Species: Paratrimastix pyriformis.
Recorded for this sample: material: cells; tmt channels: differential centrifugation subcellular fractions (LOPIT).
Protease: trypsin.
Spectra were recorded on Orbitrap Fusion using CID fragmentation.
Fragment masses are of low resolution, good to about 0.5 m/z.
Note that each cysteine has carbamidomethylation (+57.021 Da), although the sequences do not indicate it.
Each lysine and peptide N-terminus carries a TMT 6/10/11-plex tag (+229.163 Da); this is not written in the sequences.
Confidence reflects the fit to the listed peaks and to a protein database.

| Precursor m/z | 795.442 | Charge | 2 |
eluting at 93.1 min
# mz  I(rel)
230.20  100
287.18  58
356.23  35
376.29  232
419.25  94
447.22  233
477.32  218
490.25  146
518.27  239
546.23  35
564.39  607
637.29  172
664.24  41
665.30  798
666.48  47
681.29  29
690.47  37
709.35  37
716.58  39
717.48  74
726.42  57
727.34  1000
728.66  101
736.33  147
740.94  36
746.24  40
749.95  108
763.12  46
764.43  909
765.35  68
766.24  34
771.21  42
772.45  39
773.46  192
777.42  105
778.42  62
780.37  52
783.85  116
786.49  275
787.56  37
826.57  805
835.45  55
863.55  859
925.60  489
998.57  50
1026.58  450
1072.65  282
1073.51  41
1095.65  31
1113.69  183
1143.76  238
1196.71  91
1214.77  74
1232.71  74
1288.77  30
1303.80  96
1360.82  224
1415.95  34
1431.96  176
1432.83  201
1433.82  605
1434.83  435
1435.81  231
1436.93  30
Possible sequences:
- GCAFVVYSTK, probability 99%
Theoretical neutral mass: 1588.8689 Da
Matched intensity: 71%
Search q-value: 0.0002
Observed mass: 1588.869 Da
Residues the ladder does not order: none
Fragment ions:
  727.34 y4
  764.43 b5
  863.55 b6
  826.57 y5
  665.30 b4
  564.39 y3
  925.60 y6
  1026.58 b7
  1072.65 y7
  786.49 prec-H2O++
  518.27 b3
  1143.76 y8
  447.22 b2
  376.29 y1
  477.32 y2
  1113.69 b8
  637.29 a4
  490.25 a3
  1303.80 y9
  419.25 a2
  1196.71 b9-H2O
  1214.77 b9
  765.35 b5 isotope
  287.18 b1
  835.45 a6
  998.57 a7
  666.48 b4 isotope
  1073.51 y7 isotope
  709.35 y4-H2O
  1095.65 b8-H2O